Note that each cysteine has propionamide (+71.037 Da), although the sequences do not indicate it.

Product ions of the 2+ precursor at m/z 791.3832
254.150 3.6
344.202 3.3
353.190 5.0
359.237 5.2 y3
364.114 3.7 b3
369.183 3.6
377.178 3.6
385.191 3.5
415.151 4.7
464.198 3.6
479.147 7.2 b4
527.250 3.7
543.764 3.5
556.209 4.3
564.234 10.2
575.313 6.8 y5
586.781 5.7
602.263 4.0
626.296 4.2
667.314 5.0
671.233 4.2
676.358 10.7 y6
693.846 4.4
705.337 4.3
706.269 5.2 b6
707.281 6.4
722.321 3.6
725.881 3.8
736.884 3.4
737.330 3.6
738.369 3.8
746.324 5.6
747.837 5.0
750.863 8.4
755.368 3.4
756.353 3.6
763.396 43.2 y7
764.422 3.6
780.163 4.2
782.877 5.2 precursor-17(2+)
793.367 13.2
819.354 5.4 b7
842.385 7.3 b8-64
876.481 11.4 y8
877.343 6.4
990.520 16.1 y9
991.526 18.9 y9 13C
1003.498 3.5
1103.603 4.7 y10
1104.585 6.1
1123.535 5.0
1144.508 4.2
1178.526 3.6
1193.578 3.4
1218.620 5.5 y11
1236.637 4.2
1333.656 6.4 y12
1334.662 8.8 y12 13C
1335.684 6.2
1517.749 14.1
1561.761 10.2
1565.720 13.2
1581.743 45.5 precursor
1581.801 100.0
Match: TM(+15.99)DDLNLSTSEALR
Match probability: 0.99
Alternative assignments: n/a
Modified residues: oxidation on M2
Molecular formula: C63H108N18O27S
Precursor mass error: +10.5 ppm
Cleavages seen: 9 of 13
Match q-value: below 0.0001
Species: Homo sapiens
Observed mass: 1580.752 Da

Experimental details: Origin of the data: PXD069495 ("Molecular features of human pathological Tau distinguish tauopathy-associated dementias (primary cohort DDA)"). The sample derives from Homo sapiens. Sample details: material: cerebral cortex; clinical group: chronic traumatic encephalopathy; extract: sarkosyl-insoluble fraction. The protease here was trypsin. Tandem mass spectra were obtained on timsTOF Pro.